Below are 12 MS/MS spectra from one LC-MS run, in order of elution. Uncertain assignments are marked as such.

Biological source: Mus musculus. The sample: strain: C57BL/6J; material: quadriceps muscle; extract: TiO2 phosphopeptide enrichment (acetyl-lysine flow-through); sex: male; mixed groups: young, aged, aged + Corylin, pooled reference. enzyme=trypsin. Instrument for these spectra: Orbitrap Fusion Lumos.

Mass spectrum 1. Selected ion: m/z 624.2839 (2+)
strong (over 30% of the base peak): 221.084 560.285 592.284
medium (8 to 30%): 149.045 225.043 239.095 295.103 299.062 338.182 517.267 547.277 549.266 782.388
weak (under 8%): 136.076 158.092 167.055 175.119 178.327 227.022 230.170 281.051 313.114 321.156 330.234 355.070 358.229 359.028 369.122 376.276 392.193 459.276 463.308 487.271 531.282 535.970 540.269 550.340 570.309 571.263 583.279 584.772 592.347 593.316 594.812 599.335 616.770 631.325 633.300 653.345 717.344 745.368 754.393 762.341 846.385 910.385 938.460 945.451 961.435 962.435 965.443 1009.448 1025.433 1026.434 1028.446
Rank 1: (+229.16)-QEM(+15.99)M(+15.99)EYR (prob. 0.60) / something else (prob. 0.40)
Neutral mass: 1246.553 Da
Fragment matches:
mz,ion
136.076,immonium Y
158.092,y1-NH3
175.119,y1
230.170,whole tag
321.156,y2-NH3
330.234,a1
338.182,y2
358.229,b1
459.276,a2
487.271,b2
570.309,b3-CH4SO
592.284,p-CH4SO²⁺
717.344,b4-CH4SO
846.385,b5-CH4SO
910.385,b5
1009.448,b6-CH4SO

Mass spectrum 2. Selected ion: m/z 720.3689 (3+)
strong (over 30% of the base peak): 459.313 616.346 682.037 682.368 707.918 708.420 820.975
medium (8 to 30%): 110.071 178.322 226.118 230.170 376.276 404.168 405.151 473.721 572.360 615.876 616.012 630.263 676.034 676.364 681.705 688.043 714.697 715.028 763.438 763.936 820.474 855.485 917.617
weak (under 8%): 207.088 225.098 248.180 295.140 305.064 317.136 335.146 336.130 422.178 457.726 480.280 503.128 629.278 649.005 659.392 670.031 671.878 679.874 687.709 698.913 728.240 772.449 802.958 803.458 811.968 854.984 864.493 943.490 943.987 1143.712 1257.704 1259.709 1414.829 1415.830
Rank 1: none found
Neutral mass: 2158.085 Da

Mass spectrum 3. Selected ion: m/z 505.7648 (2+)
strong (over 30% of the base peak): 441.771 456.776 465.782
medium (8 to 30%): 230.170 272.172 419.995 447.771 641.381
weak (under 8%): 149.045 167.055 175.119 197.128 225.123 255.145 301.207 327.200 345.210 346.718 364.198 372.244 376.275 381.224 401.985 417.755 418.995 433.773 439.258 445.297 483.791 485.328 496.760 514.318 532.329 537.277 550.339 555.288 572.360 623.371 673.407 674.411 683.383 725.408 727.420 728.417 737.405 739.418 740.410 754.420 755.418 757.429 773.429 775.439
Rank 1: (+229.16)-AALSS(+79.97)PR (prob. 0.85) / something else (prob. 0.15)
Theoretical neutral mass: 1009.5161 Da | Explained intensity: 43% | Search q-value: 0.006 | Neutral mass: 1009.515 Da | Stretches of unproven order: none
Fragment matches:
mz,ion
175.119,y1
230.170,whole tag
255.145,y2-NH3
272.172,y2
301.207,b1
372.244,b2
456.776,p-H3PO4²⁺
485.328,b3
496.760,p-H2O²⁺
572.360,b4
641.381,b5-H3PO4

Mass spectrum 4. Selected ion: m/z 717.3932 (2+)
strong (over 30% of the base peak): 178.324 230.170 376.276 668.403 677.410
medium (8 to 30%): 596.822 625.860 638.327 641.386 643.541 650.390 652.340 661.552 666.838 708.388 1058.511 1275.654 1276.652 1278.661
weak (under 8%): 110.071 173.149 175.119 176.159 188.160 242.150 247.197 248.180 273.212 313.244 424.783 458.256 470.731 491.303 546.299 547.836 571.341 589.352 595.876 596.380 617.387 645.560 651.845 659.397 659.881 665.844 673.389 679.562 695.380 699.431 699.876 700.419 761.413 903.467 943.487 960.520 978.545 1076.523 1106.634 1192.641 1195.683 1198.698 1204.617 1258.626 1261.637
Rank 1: no peptide assigned
Neutral mass: 1432.772 Da

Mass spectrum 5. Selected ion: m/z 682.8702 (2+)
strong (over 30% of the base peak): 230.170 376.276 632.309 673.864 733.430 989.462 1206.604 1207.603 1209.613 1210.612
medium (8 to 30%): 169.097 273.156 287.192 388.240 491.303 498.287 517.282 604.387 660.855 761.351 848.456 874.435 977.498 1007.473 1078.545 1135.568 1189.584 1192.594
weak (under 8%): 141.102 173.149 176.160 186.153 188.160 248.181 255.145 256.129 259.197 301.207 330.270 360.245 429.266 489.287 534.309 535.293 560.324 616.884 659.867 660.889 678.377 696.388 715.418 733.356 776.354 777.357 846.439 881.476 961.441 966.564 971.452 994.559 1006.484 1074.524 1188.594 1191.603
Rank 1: (+229.16)-GTEDELDK(+229.16) (prob. 0.95)
Theoretical neutral mass: 1363.7237 Da | Explained intensity: 58% | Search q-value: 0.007 | Neutral mass: 1363.726 Da | Stretches of unproven order: none
Fragment matches:
mz,ion
230.170,whole tag
259.197,a1
287.192,b1
360.245,a2
376.276,y1
388.240,b2
489.287,a3
491.303,y2
517.282,b3
604.387,y3
632.309,b4
673.864,p-H2O²⁺
715.418,y4-H2O
733.356,a5
733.430,y4
761.351,b5
846.439,a6
848.456,y5
874.435,b6
971.452,b7-H2O
977.498,y6
989.462,b7
1078.545,y7

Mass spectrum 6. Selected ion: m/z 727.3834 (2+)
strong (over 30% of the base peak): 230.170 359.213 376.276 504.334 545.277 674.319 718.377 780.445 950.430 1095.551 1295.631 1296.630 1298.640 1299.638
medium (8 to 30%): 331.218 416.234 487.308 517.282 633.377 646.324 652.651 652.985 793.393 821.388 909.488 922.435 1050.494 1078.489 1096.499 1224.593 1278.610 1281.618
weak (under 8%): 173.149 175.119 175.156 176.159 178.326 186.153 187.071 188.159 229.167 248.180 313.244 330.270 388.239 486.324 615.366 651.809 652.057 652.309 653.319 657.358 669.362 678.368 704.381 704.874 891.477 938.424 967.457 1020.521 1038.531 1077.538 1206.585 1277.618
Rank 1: unidentified
Neutral mass: 1452.752 Da
A peptide near this m/z would explain some peaks: (+229.16)-QGEEFEQK(+229.16) (2+), giving y1 376.276, y2 504.334, y3 633.377, y4 780.445, y5 909.488, y6 1038.531, y7 1095.551

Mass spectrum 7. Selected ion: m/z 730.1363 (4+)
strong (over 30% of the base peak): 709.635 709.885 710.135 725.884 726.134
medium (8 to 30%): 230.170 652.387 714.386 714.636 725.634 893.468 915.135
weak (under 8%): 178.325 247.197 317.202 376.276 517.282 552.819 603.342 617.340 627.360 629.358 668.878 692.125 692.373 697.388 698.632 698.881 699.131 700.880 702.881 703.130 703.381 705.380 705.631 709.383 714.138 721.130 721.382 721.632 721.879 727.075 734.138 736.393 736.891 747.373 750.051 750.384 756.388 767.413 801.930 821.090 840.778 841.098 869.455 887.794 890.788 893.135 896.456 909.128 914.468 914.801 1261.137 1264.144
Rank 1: no reliable match
Neutral mass: 2916.516 Da

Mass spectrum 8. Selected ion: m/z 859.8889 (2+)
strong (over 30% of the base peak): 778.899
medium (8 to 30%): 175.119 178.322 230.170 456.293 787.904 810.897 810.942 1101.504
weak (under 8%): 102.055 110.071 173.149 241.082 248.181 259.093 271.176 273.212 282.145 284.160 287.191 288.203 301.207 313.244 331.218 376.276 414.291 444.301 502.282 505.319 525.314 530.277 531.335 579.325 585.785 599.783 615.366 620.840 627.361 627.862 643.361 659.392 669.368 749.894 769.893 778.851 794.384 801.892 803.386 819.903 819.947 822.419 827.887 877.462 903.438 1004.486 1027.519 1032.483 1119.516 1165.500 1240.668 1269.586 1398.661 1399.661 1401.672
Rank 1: unassigned
Neutral mass: 1717.763 Da

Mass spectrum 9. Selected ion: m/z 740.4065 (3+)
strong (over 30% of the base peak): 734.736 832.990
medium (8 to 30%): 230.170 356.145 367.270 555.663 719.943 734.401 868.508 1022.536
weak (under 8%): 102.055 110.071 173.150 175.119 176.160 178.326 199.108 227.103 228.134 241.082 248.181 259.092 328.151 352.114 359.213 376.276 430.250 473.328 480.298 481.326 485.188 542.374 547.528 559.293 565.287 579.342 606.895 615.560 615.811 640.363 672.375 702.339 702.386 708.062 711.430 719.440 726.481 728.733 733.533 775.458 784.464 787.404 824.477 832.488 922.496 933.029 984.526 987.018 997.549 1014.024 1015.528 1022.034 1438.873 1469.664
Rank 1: unidentified
Neutral mass: 2218.198 Da

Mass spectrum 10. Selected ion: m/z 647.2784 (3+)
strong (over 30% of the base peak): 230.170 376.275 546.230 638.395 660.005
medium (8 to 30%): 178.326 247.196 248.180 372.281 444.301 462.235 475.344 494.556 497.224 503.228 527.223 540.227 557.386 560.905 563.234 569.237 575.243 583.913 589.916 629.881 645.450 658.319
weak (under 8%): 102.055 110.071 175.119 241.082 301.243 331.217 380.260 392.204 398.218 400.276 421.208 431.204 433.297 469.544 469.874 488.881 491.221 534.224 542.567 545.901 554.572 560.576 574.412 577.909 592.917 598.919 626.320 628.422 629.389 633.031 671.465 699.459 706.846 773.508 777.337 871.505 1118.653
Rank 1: no peptide assigned
Neutral mass: 1938.813 Da

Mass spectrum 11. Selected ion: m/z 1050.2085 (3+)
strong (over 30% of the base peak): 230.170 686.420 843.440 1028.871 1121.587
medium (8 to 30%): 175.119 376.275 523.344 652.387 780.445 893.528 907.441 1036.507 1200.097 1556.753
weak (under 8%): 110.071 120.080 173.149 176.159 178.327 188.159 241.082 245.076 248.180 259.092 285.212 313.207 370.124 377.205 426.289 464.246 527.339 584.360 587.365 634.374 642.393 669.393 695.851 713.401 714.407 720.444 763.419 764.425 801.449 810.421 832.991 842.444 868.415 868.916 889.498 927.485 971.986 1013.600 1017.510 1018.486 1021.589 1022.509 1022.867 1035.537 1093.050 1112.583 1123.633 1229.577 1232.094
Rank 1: (+229.16)-M(+15.99)LTGSGDPK(+229.16)EEEEEELVDPLTTVR (prob. 0.90)
Theoretical neutral mass: 3147.5899 Da | Explained intensity: 57% | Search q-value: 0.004 | Neutral mass: 3147.604 Da | Stretches of unproven order: L2-D7, P8-E11, L16-V17, P19-V23
Fragment matches:
mz,ion
175.119,y1
230.170,whole tag
377.205,b1
426.289,b2-CH4SO
527.339,b3-CH4SO
584.360,b4-CH4SO
669.393,y6-NH3
686.420,y6
713.401,internal-PK(+229.16)EE
801.449,y7
810.421,b11²⁺
842.444,internal-PK(+229.16)EEE
843.440,b7-CH4SO
907.441,b7
1013.600,y9
1028.871,p-CH4SO³⁺
1112.583,y17-H2O²⁺
1121.587,y17²⁺
1232.094,b18²⁺

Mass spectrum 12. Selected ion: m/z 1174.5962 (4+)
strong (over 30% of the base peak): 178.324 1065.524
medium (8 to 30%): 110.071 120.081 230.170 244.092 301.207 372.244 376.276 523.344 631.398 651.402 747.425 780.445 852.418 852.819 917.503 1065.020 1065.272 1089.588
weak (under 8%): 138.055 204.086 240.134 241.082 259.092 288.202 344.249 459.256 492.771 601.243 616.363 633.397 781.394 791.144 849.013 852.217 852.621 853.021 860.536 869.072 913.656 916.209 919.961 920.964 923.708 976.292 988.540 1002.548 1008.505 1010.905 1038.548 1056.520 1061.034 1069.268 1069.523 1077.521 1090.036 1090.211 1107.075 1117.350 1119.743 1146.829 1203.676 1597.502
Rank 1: unknown
Neutral mass: 4694.356 Da